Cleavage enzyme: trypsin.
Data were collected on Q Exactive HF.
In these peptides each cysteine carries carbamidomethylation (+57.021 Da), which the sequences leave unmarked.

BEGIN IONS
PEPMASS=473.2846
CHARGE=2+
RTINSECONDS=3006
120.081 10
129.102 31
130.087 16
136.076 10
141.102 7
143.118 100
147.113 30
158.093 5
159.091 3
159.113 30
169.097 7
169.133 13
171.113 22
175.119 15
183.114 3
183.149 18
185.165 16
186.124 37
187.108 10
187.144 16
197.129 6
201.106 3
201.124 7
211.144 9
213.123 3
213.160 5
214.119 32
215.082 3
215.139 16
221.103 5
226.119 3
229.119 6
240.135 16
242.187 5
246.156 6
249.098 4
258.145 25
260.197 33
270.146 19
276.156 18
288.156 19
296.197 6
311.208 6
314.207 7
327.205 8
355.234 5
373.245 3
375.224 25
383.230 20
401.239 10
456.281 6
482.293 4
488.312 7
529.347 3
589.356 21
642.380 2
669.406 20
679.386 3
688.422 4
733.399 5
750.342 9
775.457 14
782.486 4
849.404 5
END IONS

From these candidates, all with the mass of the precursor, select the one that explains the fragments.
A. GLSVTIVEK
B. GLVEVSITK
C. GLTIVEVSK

Candidate A, GLSVTIVEK.

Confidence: 99%
Identified fragments:
  143.118 a2+
  129.102 y1-H2O+
  147.113 y1+
  258.145 b3+
  375.224 y3+
  171.113 b2+
  589.356 y5+
  288.156 int. SVT
  270.146 int. SVT-H2O
  276.156 y2+
  240.135 b3-H2O+
  130.087 y1-NH3+
  775.457 y7+
  401.239 int. LSVT
  314.207 int. VTI
  488.312 y4+
  296.197 int. VTI-H2O
  688.422 y6+